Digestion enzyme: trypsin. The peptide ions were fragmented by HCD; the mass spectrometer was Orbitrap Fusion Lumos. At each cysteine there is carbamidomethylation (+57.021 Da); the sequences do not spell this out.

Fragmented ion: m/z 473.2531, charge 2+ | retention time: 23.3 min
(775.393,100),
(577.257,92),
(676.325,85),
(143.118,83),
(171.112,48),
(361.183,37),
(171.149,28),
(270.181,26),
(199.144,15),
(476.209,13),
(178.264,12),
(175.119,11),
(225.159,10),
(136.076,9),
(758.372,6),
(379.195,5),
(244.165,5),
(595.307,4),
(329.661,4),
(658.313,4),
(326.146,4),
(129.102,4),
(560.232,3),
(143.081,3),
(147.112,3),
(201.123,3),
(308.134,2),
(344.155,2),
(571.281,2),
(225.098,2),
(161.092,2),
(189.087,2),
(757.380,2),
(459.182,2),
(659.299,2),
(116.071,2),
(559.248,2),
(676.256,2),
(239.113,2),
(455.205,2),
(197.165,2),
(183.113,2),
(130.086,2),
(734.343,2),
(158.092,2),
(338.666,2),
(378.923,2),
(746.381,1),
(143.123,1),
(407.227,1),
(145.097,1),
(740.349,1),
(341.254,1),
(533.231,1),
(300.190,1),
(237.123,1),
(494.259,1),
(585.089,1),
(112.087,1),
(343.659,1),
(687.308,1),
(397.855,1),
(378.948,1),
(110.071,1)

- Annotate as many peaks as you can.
  y1	175.119
y3	361.183
y4	476.209
y5	577.257
y6	676.325
y6^2	338.666
y7	775.393
b2	171.112
b3	270.181
y1-17	158.092
y3-17	344.155
y4-17	459.182
y5-18	559.248
y5-17	560.232
y6-18	658.313
y6-17	659.299
y6-18^2	329.661
y7-18	757.380
y7-17	758.372
y7-18^2	379.195
a2	143.118
VV-28 internal	171.149
VT-18 internal	183.113
VV internal	199.144
VT internal	201.123
VVT internal	300.190
R-17 immonium	112.087

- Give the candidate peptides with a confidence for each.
  AVVVTDGER
Probability: 0.99
Alternative assignments: n/a